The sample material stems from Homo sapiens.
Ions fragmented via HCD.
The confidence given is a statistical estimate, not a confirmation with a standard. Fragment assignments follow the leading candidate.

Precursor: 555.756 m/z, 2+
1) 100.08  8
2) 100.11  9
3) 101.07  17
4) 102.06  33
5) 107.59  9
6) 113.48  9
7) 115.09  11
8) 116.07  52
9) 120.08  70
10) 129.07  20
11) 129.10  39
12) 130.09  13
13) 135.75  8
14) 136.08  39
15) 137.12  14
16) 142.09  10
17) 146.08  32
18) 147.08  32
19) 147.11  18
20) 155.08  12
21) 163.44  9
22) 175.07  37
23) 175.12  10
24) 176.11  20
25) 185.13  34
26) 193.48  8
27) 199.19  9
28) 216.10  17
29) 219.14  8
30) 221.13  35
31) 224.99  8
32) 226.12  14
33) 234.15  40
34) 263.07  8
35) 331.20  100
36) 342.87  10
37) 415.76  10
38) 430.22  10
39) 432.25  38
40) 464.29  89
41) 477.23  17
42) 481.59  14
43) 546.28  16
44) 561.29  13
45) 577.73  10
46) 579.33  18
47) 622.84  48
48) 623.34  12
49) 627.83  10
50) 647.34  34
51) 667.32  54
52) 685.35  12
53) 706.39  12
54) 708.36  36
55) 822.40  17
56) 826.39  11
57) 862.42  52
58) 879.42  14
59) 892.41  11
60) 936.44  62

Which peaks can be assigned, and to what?
y1 (147.11) | y2 (234.15) | y3 (331.20) | y4 (432.25) | y5 (561.29) | y6 (708.36) | y7 (822.40) | y8 (879.42) | y9 (936.44) | b2 (175.07) | y1-H2O (129.10) | y1-NH3 (130.09) | a2 (147.08) | immonium E (102.06) | immonium F (120.08)

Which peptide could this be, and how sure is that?
SSGGNFETPSK
Certainty: 99%

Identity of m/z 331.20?
The identity of the m/z 331.20 peak is y3: the last 3 residues (PSK), charge 1+.

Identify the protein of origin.
Occludin (OCLN, Q16625), residues 369 to 379.

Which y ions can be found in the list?
y1, y2, y3, y4, y5, y6, y7, y8 and y9.